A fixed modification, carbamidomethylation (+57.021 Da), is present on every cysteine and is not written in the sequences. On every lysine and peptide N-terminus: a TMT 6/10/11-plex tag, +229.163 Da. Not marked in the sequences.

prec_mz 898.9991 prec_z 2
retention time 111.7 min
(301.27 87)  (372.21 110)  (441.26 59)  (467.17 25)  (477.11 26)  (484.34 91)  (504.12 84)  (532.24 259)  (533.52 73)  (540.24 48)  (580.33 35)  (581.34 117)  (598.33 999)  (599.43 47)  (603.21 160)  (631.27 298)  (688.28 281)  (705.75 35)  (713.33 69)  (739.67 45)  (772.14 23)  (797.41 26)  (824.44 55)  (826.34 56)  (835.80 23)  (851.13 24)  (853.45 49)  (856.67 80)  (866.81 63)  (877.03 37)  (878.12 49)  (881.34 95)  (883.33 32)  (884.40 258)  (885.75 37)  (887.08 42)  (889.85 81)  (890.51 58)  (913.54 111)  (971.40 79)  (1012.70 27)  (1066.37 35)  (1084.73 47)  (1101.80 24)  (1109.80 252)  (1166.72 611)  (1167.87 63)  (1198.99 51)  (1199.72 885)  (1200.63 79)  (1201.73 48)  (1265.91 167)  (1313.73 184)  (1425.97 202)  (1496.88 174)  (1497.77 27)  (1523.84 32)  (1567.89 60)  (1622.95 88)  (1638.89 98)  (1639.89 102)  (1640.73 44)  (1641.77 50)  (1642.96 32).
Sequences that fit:
* AACVGPVSLDNPLVR - 99%
Modified residues: only the fixed ones | Chemical formula: C75[13C]4H134N21[15N]O23S | Share of listed intensity explained: 79% | Backbone bonds with an ion: 13 of 14 | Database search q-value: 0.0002 | Organism: Paratrimastix pyriformis
Assigned peaks: [(598.33, "y5"), (1199.72, "b10"), (1166.72, "y11"), (631.27, "b4"), (688.28, "b5"), (532.24, "b3"), (884.40, "b7"), (1109.80, "y10"), (1425.97, "y13"), (1313.73, "b11"), (1496.88, "y14"), (1265.91, "y12"), (603.21, "a4"), (581.34, "y5-NH3"), (913.54, "y8"), (372.21, "b2"), (484.34, "y4"), (1622.95, "b14"), (301.27, "b1"), (504.12, "a3"), (889.85, "prec-H2O++"), (971.40, "b8"), (1200.63, "b10 13C"), (1167.87, "y11 13C"), (826.34, "y7"), (1084.73, "b9"), (599.43, "y5 13C"), (580.33, "y5-H2O"), (1523.84, "b13"), (1012.70, "y9"), (1497.77, "y14 13C")]

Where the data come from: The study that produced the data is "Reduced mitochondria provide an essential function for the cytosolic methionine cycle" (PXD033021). Sample species: Paratrimastix pyriformis. The study maps the subcellular proteome of the free-living anaerobic flagellate Paratrimastix pyriformis, which has reduced mitochondria, using LOPIT. Differential centrifugation fractions were TMT-labelled, pooled into one multiplex and split into high-pH reversed-phase fractions, to assign proteins to organelles including those of one-carbon folate metabolism. Recorded for this sample: material: cells; tmt channels: differential centrifugation subcellular fractions (LOPIT). The digest was prepared with trypsin. Fragmentation by CID; spectra measured on Orbitrap Fusion. The fragment scans are low resolution (about ±0.5 m/z).